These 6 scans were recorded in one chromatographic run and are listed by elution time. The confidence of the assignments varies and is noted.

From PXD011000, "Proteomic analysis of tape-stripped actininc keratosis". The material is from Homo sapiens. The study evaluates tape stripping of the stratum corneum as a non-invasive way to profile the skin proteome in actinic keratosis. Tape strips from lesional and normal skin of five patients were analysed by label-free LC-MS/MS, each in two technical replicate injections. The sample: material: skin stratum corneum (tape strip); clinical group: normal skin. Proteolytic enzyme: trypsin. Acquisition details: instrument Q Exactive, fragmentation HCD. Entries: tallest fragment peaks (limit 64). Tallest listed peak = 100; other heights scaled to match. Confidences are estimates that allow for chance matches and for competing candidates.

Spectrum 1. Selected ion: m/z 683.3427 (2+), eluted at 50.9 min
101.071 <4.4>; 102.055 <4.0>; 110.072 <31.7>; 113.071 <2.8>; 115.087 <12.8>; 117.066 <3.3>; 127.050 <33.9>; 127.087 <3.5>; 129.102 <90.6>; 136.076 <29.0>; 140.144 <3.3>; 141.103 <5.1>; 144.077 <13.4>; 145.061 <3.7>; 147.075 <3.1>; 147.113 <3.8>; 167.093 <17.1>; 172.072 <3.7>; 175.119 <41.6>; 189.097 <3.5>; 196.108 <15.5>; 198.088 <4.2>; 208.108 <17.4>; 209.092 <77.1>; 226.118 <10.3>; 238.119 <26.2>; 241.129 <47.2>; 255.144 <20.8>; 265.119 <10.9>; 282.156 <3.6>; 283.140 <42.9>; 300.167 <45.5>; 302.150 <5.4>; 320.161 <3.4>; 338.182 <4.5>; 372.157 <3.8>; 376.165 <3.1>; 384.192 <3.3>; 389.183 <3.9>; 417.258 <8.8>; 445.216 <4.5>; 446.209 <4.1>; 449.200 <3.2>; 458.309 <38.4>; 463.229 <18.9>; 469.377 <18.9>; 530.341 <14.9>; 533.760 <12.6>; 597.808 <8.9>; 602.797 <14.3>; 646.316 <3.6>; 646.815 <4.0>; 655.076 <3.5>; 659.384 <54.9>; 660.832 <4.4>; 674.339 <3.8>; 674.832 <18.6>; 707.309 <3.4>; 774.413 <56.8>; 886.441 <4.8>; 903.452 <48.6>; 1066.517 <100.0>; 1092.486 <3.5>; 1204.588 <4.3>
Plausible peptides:
- [Carbamidomethyl]-NKYEDEINKR: 0.80
Observed mass: 1364.671 Da
Assigned peaks:
101.071 <4.4> <unassigned>; 102.055 <4.0> <Imm-E>; 110.072 <31.7> <unassigned>; 113.071 <2.8> <unassigned>; 115.087 <12.8> <unassigned>; 117.066 <3.3> <unassigned>; 127.050 <33.9> <unassigned>; 127.087 <3.5> <unassigned>; 129.102 <90.6> <unassigned>; 136.076 <29.0> <Imm-Y>; 140.144 <3.3> <unassigned>; 141.103 <5.1> <unassigned>; 144.077 <13.4> <a1>; 145.061 <3.7> <unassigned>; 147.075 <3.1> <unassigned>; 147.113 <3.8> <unassigned>; 167.093 <17.1> <unassigned>; 172.072 <3.7> <b1>; 175.119 <41.6> <y1>; 189.097 <3.5> <unassigned>; 196.108 <15.5> <unassigned>; 198.088 <4.2> <unassigned>; 208.108 <17.4> <unassigned>; 209.092 <77.1> <unassigned>; 226.118 <10.3> <unassigned>; 238.119 <26.2> <unassigned>; 241.129 <47.2> <unassigned>; 255.144 <20.8> <unassigned>; 265.119 <10.9> <unassigned>; 282.156 <3.6> <b2-H2O>; 283.140 <42.9> <b2-NH3>; 300.167 <45.5> <b2>; 302.150 <5.4> <unassigned>; 320.161 <3.4> <unassigned>; 338.182 <4.5> <unassigned>; 372.157 <3.8> <unassigned>; 376.165 <3.1> <unassigned>; 384.192 <3.3> <unassigned>; 389.183 <3.9> <unassigned>; 417.258 <8.8> <y3>; 445.216 <4.5> <b3-H2O>; 446.209 <4.1> <b3-NH3>; 449.200 <3.2> <unassigned>; 458.309 <38.4> <unassigned>; 463.229 <18.9> <b3>; 469.377 <18.9> <unassigned>; 530.341 <14.9> <y4>; 533.760 <12.6> <y8++>; 597.808 <8.9> <y9++>; 602.797 <14.3> <unassigned>; 646.316 <3.6> <unassigned>; 646.815 <4.0> <unassigned>; 655.076 <3.5> <unassigned>; 659.384 <54.9> <y5>; 660.832 <4.4> <unassigned>; 674.339 <3.8> <precursor-H2O++>; 674.832 <18.6> <precursor-NH3++>; 707.309 <3.4> <unassigned>; 774.413 <56.8> <y6>; 886.441 <4.8> <unassigned>; 903.452 <48.6> <y7>; 1066.517 <100.0> <y8>; 1092.486 <3.5> <unassigned>; 1204.588 <4.3> <unassigned>

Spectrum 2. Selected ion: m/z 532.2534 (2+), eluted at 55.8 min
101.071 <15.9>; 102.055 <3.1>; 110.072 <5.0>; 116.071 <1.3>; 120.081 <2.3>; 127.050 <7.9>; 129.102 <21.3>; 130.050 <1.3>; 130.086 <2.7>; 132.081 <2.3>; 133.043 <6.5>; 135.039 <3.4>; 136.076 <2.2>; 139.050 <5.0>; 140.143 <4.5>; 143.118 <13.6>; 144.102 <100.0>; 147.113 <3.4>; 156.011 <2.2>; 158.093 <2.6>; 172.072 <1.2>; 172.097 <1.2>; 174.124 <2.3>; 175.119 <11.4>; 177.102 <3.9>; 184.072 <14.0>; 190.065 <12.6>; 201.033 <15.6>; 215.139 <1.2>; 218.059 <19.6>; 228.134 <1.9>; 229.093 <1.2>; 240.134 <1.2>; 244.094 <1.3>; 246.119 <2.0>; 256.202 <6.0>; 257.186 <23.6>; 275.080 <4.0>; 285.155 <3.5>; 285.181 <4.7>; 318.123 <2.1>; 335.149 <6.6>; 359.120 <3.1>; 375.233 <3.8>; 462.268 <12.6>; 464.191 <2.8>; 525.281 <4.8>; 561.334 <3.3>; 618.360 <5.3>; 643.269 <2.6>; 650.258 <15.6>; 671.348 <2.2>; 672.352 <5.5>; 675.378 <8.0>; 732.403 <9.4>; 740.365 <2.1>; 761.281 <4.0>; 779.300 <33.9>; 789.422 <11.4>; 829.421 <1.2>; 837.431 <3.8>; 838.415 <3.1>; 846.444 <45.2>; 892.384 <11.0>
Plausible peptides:
- GC[Carbamidomethyl]GGGGGVSSLR: 0.99
Precursor error: +4.3 ppm
Share of listed intensity explained: 29%
Bonds covered: 9 of 11
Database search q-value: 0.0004
Observed mass: 1062.492 Da
Assigned peaks:
101.071 <15.9> <unassigned>; 102.055 <3.1> <unassigned>; 110.072 <5.0> <unassigned>; 116.071 <1.3> <unassigned>; 120.081 <2.3> <unassigned>; 127.050 <7.9> <unassigned>; 129.102 <21.3> <unassigned>; 130.050 <1.3> <unassigned>; 130.086 <2.7> <unassigned>; 132.081 <2.3> <unassigned>; 133.043 <6.5> <Imm-C(cam)>; 135.039 <3.4> <unassigned>; 136.076 <2.2> <unassigned>; 139.050 <5.0> <unassigned>; 140.143 <4.5> <unassigned>; 143.118 <13.6> <unassigned>; 144.102 <100.0> <unassigned>; 147.113 <3.4> <unassigned>; 156.011 <2.2> <unassigned>; 158.093 <2.6> <y1-NH3>; 172.072 <1.2> <int. GGG>; 172.097 <1.2> <unassigned>; 174.124 <2.3> <unassigned>; 175.119 <11.4> <y1>; 177.102 <3.9> <unassigned>; 184.072 <14.0> <unassigned>; 190.065 <12.6> <a2>; 201.033 <15.6> <unassigned>; 215.139 <1.2> <unassigned>; 218.059 <19.6> <b2>; 228.134 <1.9> <unassigned>; 229.093 <1.2> <int. GGGG>; 240.134 <1.2> <unassigned>; 244.094 <1.3> <unassigned>; 246.119 <2.0> <unassigned>; 256.202 <6.0> <unassigned>; 257.186 <23.6> <unassigned>; 275.080 <4.0> <b3>; 285.155 <3.5> <unassigned>; 285.181 <4.7> <unassigned>; 318.123 <2.1> <unassigned>; 335.149 <6.6> <unassigned>; 359.120 <3.1> <unassigned>; 375.233 <3.8> <y3>; 462.268 <12.6> <y4>; 464.191 <2.8> <unassigned>; 525.281 <4.8> <unassigned>; 561.334 <3.3> <y5>; 618.360 <5.3> <y6>; 643.269 <2.6> <unassigned>; 650.258 <15.6> <unassigned>; 671.348 <2.2> <unassigned>; 672.352 <5.5> <unassigned>; 675.378 <8.0> <y7>; 732.403 <9.4> <y8>; 740.365 <2.1> <unassigned>; 761.281 <4.0> <unassigned>; 779.300 <33.9> <unassigned>; 789.422 <11.4> <y9>; 829.421 <1.2> <y10-NH3>; 837.431 <3.8> <unassigned>; 838.415 <3.1> <unassigned>; 846.444 <45.2> <y10>; 892.384 <11.0> <unassigned>

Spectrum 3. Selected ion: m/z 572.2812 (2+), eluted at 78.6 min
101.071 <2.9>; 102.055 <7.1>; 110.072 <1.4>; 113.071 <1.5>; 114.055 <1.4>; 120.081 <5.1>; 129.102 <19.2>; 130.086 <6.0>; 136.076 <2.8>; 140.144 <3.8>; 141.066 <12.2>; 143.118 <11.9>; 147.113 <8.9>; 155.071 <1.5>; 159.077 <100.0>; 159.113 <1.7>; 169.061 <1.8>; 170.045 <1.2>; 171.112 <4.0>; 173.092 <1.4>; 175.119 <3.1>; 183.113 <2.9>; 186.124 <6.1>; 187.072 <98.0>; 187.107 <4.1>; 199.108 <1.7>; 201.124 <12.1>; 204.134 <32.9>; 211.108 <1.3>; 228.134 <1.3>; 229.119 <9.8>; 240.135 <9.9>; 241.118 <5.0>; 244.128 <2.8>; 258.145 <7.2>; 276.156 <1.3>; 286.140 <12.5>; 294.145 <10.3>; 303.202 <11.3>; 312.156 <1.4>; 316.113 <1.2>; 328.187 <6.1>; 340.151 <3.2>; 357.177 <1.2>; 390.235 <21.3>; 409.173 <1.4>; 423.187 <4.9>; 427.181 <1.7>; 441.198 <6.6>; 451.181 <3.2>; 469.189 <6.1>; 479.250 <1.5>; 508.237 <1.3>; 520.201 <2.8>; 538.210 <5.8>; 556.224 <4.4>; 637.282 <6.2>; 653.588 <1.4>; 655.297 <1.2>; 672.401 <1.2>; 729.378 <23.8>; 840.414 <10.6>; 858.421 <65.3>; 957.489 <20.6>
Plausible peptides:
- DAVED[Dehydrated]LESVGK: 0.55
- DAVEDLE[Dehydrated]SVGK: 0.30
The peaks do not settle the modification site.
Observed mass: 1142.548 Da
Assigned peaks (best match):
101.071 <2.9> <unassigned>; 102.055 <7.1> <Imm-E>; 110.072 <1.4> <unassigned>; 113.071 <1.5> <unassigned>; 114.055 <1.4> <unassigned>; 120.081 <5.1> <unassigned>; 129.102 <19.2> <y1-H2O>; 130.086 <6.0> <y1-NH3>; 136.076 <2.8> <unassigned>; 140.144 <3.8> <unassigned>; 141.066 <12.2> <unassigned>; 143.118 <11.9> <int. AV-CO>; 147.113 <8.9> <y1>; 155.071 <1.5> <unassigned>; 159.077 <100.0> <a2>; 159.113 <1.7> <unassigned>; 169.061 <1.8> <b2-H2O>; 170.045 <1.2> <unassigned>; 171.112 <4.0> <int. AV>; 173.092 <1.4> <unassigned>; 175.119 <3.1> <unassigned>; 183.113 <2.9> <int. D[Dehydrated]L-CO>; 186.124 <6.1> <y2-H2O>; 187.072 <98.0> <b2>; 187.107 <4.1> <y2-NH3>; 199.108 <1.7> <unassigned>; 201.124 <12.1> <int. VE-CO>; 204.134 <32.9> <y2>; 211.108 <1.3> <int. D[Dehydrated]L>; 228.134 <1.3> <unassigned>; 229.119 <9.8> <int. VE>; 240.135 <9.9> <unassigned>; 241.118 <5.0> <unassigned>; 244.128 <2.8> <int. SVG>; 258.145 <7.2> <a3>; 276.156 <1.3> <unassigned>; 286.140 <12.5> <b3>; 294.145 <10.3> <unassigned>; 303.202 <11.3> <y3>; 312.156 <1.4> <unassigned>; 316.113 <1.2> <unassigned>; 328.187 <6.1> <unassigned>; 340.151 <3.2> <int. ED[Dehydrated]L>; 357.177 <1.2> <unassigned>; 390.235 <21.3> <y4>; 409.173 <1.4> <unassigned>; 423.187 <4.9> <unassigned>; 427.181 <1.7> <int. D[Dehydrated]LES>; 441.198 <6.6> <unassigned>; 451.181 <3.2> <unassigned>; 469.189 <6.1> <unassigned>; 479.250 <1.5> <y9++>; 508.237 <1.3> <unassigned>; 520.201 <2.8> <unassigned>; 538.210 <5.8> <unassigned>; 556.224 <4.4> <unassigned>; 637.282 <6.2> <unassigned>; 653.588 <1.4> <unassigned>; 655.297 <1.2> <unassigned>; 672.401 <1.2> <unassigned>; 729.378 <23.8> <y7>; 840.414 <10.6> <y8-H2O>; 858.421 <65.3> <y8>; 957.489 <20.6> <y9>

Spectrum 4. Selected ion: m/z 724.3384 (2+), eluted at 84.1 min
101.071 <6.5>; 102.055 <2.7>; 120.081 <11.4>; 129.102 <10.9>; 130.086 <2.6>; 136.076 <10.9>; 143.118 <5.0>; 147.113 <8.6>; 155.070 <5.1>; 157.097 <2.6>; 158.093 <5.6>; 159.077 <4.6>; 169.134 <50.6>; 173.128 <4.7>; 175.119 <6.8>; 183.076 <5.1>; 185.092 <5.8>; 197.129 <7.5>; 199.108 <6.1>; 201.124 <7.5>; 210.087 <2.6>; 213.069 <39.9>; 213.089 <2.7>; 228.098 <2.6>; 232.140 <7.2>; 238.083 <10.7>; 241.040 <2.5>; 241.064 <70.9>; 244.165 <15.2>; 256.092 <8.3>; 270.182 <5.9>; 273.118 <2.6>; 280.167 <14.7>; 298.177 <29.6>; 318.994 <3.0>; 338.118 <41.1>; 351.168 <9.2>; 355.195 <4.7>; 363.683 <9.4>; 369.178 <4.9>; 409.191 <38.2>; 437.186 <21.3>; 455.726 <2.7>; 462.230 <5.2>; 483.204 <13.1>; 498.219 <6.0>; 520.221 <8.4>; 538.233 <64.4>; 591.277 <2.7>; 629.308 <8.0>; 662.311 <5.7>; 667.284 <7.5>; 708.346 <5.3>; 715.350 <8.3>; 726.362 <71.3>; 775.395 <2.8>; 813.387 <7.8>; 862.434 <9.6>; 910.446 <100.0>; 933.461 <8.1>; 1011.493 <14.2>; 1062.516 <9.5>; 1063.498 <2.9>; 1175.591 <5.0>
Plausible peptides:
- C[Pyro-carbamidomethyl]PPVTPSPPC[Carbamidomethyl]QPK: 0.75
Observed mass: 1446.662 Da
Assigned peaks:
101.071 <6.5> <Imm-Q>; 102.055 <2.7> <unassigned>; 120.081 <11.4> <unassigned>; 129.102 <10.9> <y1-H2O>; 130.086 <2.6> <y1-NH3>; 136.076 <10.9> <unassigned>; 143.118 <5.0> <unassigned>; 147.113 <8.6> <y1>; 155.070 <5.1> <unassigned>; 157.097 <2.6> <int. PS-CO>; 158.093 <5.6> <unassigned>; 159.077 <4.6> <unassigned>; 169.134 <50.6> <int. PV-CO>; 173.128 <4.7> <int. VT-CO>; 175.119 <6.8> <unassigned>; 183.076 <5.1> <unassigned>; 185.092 <5.8> <int. PS>; 197.129 <7.5> <int. PV>; 199.108 <6.1> <int. TP>; 201.124 <7.5> <int. VT>; 210.087 <2.6> <unassigned>; 213.069 <39.9> <a2>; 213.089 <2.7> <unassigned>; 228.098 <2.6> <unassigned>; 232.140 <7.2> <unassigned>; 238.083 <10.7> <unassigned>; 241.040 <2.5> <unassigned>; 241.064 <70.9> <b2>; 244.165 <15.2> <y2>; 256.092 <8.3> <unassigned>; 270.182 <5.9> <unassigned>; 273.118 <2.6> <unassigned>; 280.167 <14.7> <int. PVT-H2O>; 298.177 <29.6> <int. PVT>; 318.994 <3.0> <unassigned>; 338.118 <41.1> <b3>; 351.168 <9.2> <unassigned>; 355.195 <4.7> <y3-NH3>; 363.683 <9.4> <y6++>; 369.178 <4.9> <unassigned>; 409.191 <38.2> <a4>; 437.186 <21.3> <b4>; 455.726 <2.7> <y8++>; 462.230 <5.2> <unassigned>; 483.204 <13.1> <int. PPC[Carbamidomethyl]Q>; 498.219 <6.0> <unassigned>; 520.221 <8.4> <b5-H2O>; 538.233 <64.4> <b5>; 591.277 <2.7> <unassigned>; 629.308 <8.0> <y5>; 662.311 <5.7> <unassigned>; 667.284 <7.5> <int. PSPPC[Carbamidomethyl]Q>; 708.346 <5.3> <unassigned>; 715.350 <8.3> <unassigned>; 726.362 <71.3> <y6>; 775.395 <2.8> <unassigned>; 813.387 <7.8> <y7>; 862.434 <9.6> <unassigned>; 910.446 <100.0> <y8>; 933.461 <8.1> <unassigned>; 1011.493 <14.2> <y9>; 1062.516 <9.5> <unassigned>; 1063.498 <2.9> <unassigned>; 1175.591 <5.0> <unassigned>

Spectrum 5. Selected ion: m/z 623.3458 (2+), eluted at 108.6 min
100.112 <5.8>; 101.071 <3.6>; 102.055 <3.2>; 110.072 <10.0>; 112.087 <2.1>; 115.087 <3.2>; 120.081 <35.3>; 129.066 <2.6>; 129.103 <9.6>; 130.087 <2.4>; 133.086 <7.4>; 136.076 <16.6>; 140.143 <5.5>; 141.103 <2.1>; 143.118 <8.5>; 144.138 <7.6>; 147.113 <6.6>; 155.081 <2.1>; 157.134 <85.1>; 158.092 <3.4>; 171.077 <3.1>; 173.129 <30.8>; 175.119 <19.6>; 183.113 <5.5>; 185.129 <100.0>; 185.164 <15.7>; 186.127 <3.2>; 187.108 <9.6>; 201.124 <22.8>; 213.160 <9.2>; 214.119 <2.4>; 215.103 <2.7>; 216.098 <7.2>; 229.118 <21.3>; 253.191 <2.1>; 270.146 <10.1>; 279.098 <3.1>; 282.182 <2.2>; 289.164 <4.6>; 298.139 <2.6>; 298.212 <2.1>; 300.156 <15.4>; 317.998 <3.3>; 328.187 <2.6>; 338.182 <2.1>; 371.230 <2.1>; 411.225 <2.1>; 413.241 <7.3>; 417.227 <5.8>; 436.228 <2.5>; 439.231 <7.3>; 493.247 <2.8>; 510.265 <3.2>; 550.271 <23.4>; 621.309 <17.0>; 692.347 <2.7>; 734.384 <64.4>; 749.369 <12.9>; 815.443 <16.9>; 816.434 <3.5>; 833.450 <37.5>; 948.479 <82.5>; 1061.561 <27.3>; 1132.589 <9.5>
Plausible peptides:
- LALDVE[Dehydrated]IATYR: 0.85
Precursor error: +0.4 ppm
Share of listed intensity explained: 67%
Bonds covered: 9 of 10
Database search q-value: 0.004
Observed mass: 1244.677 Da
Assigned peaks:
100.112 <5.8> <unassigned>; 101.071 <3.6> <unassigned>; 102.055 <3.2> <unassigned>; 110.072 <10.0> <unassigned>; 112.087 <2.1> <Imm-R-NH3>; 115.087 <3.2> <unassigned>; 120.081 <35.3> <unassigned>; 129.066 <2.6> <unassigned>; 129.103 <9.6> <unassigned>; 130.087 <2.4> <unassigned>; 133.086 <7.4> <unassigned>; 136.076 <16.6> <Imm-Y>; 140.143 <5.5> <unassigned>; 141.103 <2.1> <unassigned>; 143.118 <8.5> <unassigned>; 144.138 <7.6> <unassigned>; 147.113 <6.6> <unassigned>; 155.081 <2.1> <unassigned>; 157.134 <85.1> <a2>; 158.092 <3.4> <y1-NH3>; 171.077 <3.1> <unassigned>; 173.129 <30.8> <unassigned>; 175.119 <19.6> <y1>; 183.113 <5.5> <unassigned>; 185.129 <100.0> <b2>; 185.164 <15.7> <unassigned>; 186.127 <3.2> <unassigned>; 187.108 <9.6> <int. DV-CO>; 201.124 <22.8> <int. LD-CO>; 213.160 <9.2> <unassigned>; 214.119 <2.4> <unassigned>; 215.103 <2.7> <int. DV>; 216.098 <7.2> <unassigned>; 229.118 <21.3> <int. LD>; 253.191 <2.1> <unassigned>; 270.146 <10.1> <unassigned>; 279.098 <3.1> <unassigned>; 282.182 <2.2> <unassigned>; 289.164 <4.6> <unassigned>; 298.139 <2.6> <unassigned>; 298.212 <2.1> <b3>; 300.156 <15.4> <int. ALD>; 317.998 <3.3> <unassigned>; 328.187 <2.6> <int. LDV>; 338.182 <2.1> <y2>; 371.230 <2.1> <unassigned>; 411.225 <2.1> <unassigned>; 413.241 <7.3> <b4>; 417.227 <5.8> <y7++>; 436.228 <2.5> <unassigned>; 439.231 <7.3> <y3>; 493.247 <2.8> <y4-NH3>; 510.265 <3.2> <y4>; 550.271 <23.4> <unassigned>; 621.309 <17.0> <unassigned>; 692.347 <2.7> <unassigned>; 734.384 <64.4> <y6>; 749.369 <12.9> <unassigned>; 815.443 <16.9> <y7-H2O>; 816.434 <3.5> <y7-NH3>; 833.450 <37.5> <y7>; 948.479 <82.5> <y8>; 1061.561 <27.3> <y9>; 1132.589 <9.5> <y10>

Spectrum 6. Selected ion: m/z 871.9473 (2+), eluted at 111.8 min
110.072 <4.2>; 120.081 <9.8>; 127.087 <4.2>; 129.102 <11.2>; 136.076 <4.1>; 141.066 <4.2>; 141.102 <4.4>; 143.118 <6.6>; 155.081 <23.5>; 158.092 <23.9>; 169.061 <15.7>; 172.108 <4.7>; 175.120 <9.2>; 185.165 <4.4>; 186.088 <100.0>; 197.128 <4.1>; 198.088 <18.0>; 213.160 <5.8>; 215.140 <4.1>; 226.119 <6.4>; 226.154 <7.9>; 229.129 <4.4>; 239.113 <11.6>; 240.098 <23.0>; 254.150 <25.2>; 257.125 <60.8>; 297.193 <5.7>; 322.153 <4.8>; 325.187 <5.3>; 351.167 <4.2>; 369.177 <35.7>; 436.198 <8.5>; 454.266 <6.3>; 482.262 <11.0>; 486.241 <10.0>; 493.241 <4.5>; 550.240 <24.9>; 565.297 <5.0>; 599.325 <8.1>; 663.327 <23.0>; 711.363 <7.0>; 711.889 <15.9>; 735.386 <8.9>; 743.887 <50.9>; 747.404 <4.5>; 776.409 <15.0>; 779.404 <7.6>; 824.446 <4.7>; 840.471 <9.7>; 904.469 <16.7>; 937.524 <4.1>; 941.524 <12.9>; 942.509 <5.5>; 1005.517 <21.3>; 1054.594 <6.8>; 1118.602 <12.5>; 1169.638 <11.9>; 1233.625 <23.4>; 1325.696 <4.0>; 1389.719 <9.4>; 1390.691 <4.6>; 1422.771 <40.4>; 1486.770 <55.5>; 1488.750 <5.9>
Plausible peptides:
- NAAPGVDLTQLLNNM[Oxidation]R: 0.99
Precursor error: +1.1 ppm
Share of listed intensity explained: 81%
Bonds covered: 13 of 15
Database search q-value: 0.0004
Observed mass: 1741.880 Da
Assigned peaks:
110.072 <4.2> <unassigned>; 120.081 <9.8> <unassigned>; 127.087 <4.2> <int. PG-CO>; 129.102 <11.2> <unassigned>; 136.076 <4.1> <unassigned>; 141.066 <4.2> <unassigned>; 141.102 <4.4> <unassigned>; 143.118 <6.6> <unassigned>; 155.081 <23.5> <int. PG>; 158.092 <23.9> <a2>; 169.061 <15.7> <b2-NH3>; 172.108 <4.7> <unassigned>; 175.120 <9.2> <y1>; 185.165 <4.4> <unassigned>; 186.088 <100.0> <b2>; 197.128 <4.1> <int. LT-H2O>; 198.088 <18.0> <unassigned>; 213.160 <5.8> <unassigned>; 215.140 <4.1> <int. LT>; 226.119 <6.4> <int. APG>; 226.154 <7.9> <unassigned>; 229.129 <4.4> <a3>; 239.113 <11.6> <b3-H2O>; 240.098 <23.0> <b3-NH3>; 254.150 <25.2> <int. PGV>; 257.125 <60.8> <b3>; 297.193 <5.7> <unassigned>; 322.153 <4.8> <y2>; 325.187 <5.3> <int. APGV>; 351.167 <4.2> <unassigned>; 369.177 <35.7> <int. PGVD>; 436.198 <8.5> <y3>; 454.266 <6.3> <unassigned>; 482.262 <11.0> <int. PGVDL>; 486.241 <10.0> <y4-CH4SO>; 493.241 <4.5> <b6-NH3>; 550.240 <24.9> <y4>; 565.297 <5.0> <unassigned>; 599.325 <8.1> <y5-CH4SO>; 663.327 <23.0> <y5>; 711.363 <7.0> <unassigned>; 711.889 <15.9> <y13-CH4SO++>; 735.386 <8.9> <unassigned>; 743.887 <50.9> <y13++>; 747.404 <4.5> <y14-CH4SO++>; 776.409 <15.0> <y6>; 779.404 <7.6> <y14++>; 824.446 <4.7> <unassigned>; 840.471 <9.7> <y7-CH4SO>; 904.469 <16.7> <y7>; 937.524 <4.1> <unassigned>; 941.524 <12.9> <y8-CH4SO>; 942.509 <5.5> <unassigned>; 1005.517 <21.3> <y8>; 1054.594 <6.8> <unassigned>; 1118.602 <12.5> <y9>; 1169.638 <11.9> <unassigned>; 1233.625 <23.4> <y10>; 1325.696 <4.0> <unassigned>; 1389.719 <9.4> <y12>; 1390.691 <4.6> <unassigned>; 1422.771 <40.4> <y13-CH4SO>; 1486.770 <55.5> <y13>; 1488.750 <5.9> <unassigned>